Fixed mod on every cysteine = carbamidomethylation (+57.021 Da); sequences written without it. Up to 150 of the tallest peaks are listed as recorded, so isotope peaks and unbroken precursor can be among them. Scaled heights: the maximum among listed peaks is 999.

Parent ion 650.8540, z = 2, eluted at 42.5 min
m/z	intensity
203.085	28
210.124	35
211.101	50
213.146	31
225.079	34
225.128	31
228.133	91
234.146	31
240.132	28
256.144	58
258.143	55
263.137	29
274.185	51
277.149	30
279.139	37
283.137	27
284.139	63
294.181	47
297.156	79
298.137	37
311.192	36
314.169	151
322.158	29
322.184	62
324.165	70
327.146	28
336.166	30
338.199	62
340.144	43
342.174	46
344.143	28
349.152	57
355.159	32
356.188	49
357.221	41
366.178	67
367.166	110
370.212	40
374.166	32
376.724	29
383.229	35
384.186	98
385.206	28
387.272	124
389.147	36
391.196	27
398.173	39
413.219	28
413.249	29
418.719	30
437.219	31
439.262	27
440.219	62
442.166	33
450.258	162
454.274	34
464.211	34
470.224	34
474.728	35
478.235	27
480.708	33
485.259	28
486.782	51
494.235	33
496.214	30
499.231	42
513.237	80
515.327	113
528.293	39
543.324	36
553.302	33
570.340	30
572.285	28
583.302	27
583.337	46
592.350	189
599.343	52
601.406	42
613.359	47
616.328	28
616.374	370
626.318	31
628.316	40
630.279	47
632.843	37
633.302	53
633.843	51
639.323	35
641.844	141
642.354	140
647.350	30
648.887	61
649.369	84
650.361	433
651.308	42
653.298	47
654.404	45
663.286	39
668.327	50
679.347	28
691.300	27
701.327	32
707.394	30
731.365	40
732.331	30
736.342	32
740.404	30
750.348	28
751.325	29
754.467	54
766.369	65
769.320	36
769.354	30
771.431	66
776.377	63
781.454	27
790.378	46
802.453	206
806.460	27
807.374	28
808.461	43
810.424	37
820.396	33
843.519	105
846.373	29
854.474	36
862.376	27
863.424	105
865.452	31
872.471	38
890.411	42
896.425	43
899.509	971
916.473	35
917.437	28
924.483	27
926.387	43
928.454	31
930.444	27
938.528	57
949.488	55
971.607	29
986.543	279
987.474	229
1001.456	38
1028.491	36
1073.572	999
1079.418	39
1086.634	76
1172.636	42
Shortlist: {"QVSSPWTQIVR": "99%"}
Modifications: none; Mass error: -0.1 ppm; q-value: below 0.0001; Stretches of unproven order: V10-R11
Fragment matches:
| m/z | ion |
|---|---|
| 1073.572 | y9 |
| 899.509 | y7 |
| 616.374 | y5 |
| 986.543 | y8 |
| 802.453 | y6 |
| 450.258 | y7^2 |
| 641.844 | p-H2O^2 |
| 387.272 | y3 |
| 515.327 | y4 |
| 384.186 | b4-H2O |
| 228.133 | b2 |
| 297.156 | b3-H2O |
| 284.139 | PW internal |
| 256.144 | PW-CO internal |
| 599.343 | y5-NH3 |
| 274.185 | y2 |
| 896.425 | b8-H2O |
| 1172.636 | y10 |
| 298.137 | b3-NH3 |
| 210.124 | b2-H2O |
| 769.354 | b7-NH3 |
| 485.259 | y8-NH3^2 |

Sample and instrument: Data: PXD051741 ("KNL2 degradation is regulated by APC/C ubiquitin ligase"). The sample comes from Arabidopsis thaliana. Sample details: extract: IgG bead affinity purification, in-gel tryptic digest. The digest was prepared with trypsin. Acquisition was done on maXis.